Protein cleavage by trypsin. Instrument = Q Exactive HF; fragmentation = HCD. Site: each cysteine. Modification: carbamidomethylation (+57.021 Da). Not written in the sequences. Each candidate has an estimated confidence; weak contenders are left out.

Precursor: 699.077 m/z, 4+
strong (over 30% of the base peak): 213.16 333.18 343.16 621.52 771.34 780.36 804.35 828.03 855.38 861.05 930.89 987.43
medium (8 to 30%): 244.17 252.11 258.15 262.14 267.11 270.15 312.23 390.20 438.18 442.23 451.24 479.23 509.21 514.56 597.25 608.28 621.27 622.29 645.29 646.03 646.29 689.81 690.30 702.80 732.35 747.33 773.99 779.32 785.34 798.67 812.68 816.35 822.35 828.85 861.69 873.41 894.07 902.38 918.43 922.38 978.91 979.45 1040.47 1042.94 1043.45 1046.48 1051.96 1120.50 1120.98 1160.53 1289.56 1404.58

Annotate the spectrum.
  262.14 y2 +DK
  333.18 y3 +A
  732.35 y6 +RQD
  918.43 y8 +GE
  1046.48 y9 +Q
  1160.53 y10 +N
  1289.56 y11 +E
  645.29 y11^2
  1404.58 y12 +D
  702.80 y12^2
  771.34 y13^2 +H
  514.56 y13^3
  828.85 y14^2 +D
  902.38 y15^2 +F
  930.89 y16^2 +G
  987.43 y17^2 +L
  1051.96 y18^2 +E
  1120.50 y19^2 +H
  747.33 y19^3
  785.34 y20^3 +N
  804.35 y21^3 +G
  828.03 y22^3 +A
  621.27 y22^4
  861.05 y23^3 +V
  646.03 y23^4
  894.07 y24^3 +V
  213.16 b2 +LV
  312.23 b3 +V
  922.38 y16-17^2
  978.91 y17-17^2
  1042.94 y18-18^2
  1043.45 y18-17^2
  252.11 internal NH
  267.11 internal HE
  438.18 internal GNHE
  621.52 y22^4 13C

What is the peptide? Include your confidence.
LVVAGNHELGFDHDENQGERQDADK - confident, 99%